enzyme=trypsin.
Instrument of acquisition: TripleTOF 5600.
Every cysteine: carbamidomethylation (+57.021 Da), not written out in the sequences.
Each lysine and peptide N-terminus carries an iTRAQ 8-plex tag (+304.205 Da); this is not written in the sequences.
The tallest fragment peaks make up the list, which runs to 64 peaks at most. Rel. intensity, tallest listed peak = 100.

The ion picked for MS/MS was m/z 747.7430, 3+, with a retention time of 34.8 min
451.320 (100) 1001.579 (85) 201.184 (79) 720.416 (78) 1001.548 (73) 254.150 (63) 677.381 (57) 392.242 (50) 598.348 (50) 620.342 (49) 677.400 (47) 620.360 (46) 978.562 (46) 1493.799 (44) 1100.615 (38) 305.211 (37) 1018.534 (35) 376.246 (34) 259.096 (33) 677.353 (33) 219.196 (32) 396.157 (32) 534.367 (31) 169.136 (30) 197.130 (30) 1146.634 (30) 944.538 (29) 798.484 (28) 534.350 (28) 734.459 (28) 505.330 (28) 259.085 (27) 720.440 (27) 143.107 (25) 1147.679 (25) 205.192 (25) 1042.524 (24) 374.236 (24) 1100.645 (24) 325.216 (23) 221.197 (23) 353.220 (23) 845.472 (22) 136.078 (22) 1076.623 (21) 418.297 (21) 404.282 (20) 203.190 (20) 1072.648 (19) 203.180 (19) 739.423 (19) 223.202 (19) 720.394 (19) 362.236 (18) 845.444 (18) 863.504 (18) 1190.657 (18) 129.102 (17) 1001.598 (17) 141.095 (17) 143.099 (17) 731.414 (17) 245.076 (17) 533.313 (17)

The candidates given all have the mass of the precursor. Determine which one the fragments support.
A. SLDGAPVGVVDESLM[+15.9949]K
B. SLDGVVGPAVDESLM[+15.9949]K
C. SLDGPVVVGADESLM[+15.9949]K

Answer: A

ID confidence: confident, 99%
Annotated peaks:
* 254.150 = int. PVG
* 305.211 = tag ion
* 353.220 = int. PVGV
* 392.242 = b(1)
* 451.320 = y(1)
* 505.330 = b(2)
* 598.348 = y(2)
* 620.360 = b(3)
* 677.381 = b(4)
* 798.484 = y(4)
* 845.472 = b(6)
* 944.538 = b(7)
* 1001.548 = b(8)
* 1042.524 = y(6)
* 1100.615 = b(9)
* 1493.799 = y(11)